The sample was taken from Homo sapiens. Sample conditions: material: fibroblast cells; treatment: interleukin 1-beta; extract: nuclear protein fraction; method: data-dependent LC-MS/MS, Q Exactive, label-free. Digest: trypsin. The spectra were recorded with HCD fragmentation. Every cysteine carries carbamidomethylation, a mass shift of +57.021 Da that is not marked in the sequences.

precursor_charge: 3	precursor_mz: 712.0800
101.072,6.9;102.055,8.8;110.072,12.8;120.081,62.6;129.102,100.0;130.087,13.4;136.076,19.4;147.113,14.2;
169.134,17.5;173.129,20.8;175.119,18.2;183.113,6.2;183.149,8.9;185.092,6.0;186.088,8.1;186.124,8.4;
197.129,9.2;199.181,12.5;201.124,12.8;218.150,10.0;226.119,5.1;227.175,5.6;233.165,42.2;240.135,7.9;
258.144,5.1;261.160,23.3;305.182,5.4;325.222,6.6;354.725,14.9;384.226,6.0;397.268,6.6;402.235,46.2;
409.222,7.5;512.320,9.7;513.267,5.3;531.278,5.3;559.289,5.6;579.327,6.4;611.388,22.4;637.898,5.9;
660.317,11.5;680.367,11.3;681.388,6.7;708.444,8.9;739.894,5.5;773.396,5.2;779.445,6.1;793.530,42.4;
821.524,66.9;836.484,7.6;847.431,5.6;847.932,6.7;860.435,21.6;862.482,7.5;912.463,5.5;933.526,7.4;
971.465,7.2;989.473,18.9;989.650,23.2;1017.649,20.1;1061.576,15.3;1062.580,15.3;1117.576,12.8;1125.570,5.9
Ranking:
1) LLERVPIPVKESIEEPSAK 0.90
Modifications: none
Calculated monoisotopic mass: 2133.2045 Da
Matched intensity: 57%
From protein: U5 small nuclear ribonucleoprotein 200 kDa helicase (SNRNP200, O75643)
Interpreted peaks: 102.055 = E immonium | 129.102 = y1-H2O | 130.087 = y1-NH3 | 147.113 = y1 | 199.181 = a2 | 201.124 = y2-NH3 | 218.150 = y2 | 227.175 = b2 | 305.182 = y3 | 325.222 = int PVK | 354.725 = b6++ | 384.226 = y4-H2O | 402.235 = y4 | 512.320 = b4 | 513.267 = y5-H2O | 531.278 = y5 | 559.289 = y10++ | 611.388 = b5 | 637.898 = b11++ | 660.317 = y6 | 708.444 = b6 | 773.396 = y7 | 793.530 = a7 | 821.524 = b7 | 860.435 = y8 | 971.465 = y9-H2O | 989.473 = y9 | 989.650 = a9 | 1017.649 = b9 | 1117.576 = y10